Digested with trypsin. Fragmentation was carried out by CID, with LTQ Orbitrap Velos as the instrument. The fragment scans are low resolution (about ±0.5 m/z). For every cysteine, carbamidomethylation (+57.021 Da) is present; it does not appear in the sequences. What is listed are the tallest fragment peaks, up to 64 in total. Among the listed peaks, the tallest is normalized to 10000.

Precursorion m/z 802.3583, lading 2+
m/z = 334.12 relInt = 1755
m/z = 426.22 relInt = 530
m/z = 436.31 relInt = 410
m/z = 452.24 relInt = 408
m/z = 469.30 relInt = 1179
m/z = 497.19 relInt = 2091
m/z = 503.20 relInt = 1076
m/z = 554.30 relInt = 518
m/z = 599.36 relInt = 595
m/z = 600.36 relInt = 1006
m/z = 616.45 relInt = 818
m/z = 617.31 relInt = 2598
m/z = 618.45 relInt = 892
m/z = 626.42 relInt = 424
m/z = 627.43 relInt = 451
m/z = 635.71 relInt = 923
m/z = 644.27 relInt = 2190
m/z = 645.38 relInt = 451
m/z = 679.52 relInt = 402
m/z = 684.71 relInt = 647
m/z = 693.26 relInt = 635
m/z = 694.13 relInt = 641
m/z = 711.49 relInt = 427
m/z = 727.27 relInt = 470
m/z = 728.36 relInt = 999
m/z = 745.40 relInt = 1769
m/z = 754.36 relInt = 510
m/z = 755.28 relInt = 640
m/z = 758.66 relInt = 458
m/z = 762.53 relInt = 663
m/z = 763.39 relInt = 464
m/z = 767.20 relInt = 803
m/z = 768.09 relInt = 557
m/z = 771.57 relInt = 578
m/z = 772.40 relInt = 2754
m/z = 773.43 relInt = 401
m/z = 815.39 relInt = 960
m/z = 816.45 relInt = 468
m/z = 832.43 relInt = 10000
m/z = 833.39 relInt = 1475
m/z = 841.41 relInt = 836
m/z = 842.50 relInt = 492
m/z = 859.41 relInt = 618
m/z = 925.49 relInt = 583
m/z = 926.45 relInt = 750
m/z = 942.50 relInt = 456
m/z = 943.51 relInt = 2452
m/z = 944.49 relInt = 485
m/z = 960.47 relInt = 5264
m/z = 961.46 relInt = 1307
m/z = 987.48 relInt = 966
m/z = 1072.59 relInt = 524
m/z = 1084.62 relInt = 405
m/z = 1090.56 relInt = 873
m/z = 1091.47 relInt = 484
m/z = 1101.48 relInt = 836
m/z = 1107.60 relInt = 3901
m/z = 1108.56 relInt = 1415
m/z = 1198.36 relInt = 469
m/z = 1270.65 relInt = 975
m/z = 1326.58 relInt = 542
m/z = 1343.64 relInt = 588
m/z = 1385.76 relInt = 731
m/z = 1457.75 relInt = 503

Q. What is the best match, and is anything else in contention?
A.
- AFDYFQSQNNQNK [99%]

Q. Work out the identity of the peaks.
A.
- b3+, 334.12
- a4+, 469.30
- b4+, 497.19
- y4+, 503.20
- y9++, 554.30
- y5-H2O+, 599.36
- y5-NH3+, 600.36
- y5+, 617.31
- y5+ iso1, 618.45
- b5-H2O+, 626.42
- y10++, 635.71
- b5+, 644.27
- b5+ iso1, 645.38
- y11++, 693.26
- y6-NH3+, 728.36
- y6+, 745.40
- b6-H2O+, 754.36
- b6-NH3+, 755.28
- y12++, 767.20
- b6+, 772.40
- b6+ iso1, 773.43
- y7-NH3+, 815.39
- y7-NH3+ iso1, 816.45
- y7+, 832.43
- y7+ iso1, 833.39
- b7-H2O+, 841.41
- b7+, 859.41
- y8-H2O+, 942.50
- y8-NH3+, 943.51
- y8-NH3+ iso1, 944.49
- y8+, 960.47
- y8+ iso1, 961.46
- b8+, 987.48
- y9-NH3+, 1090.56
- y9-NH3+ iso1, 1091.47
- b9+, 1101.48
- y9+, 1107.60
- y9+ iso1, 1108.56
- y10+, 1270.65
- b11-NH3+, 1326.58
- b11+, 1343.64
- y11+, 1385.76
- b12+, 1457.75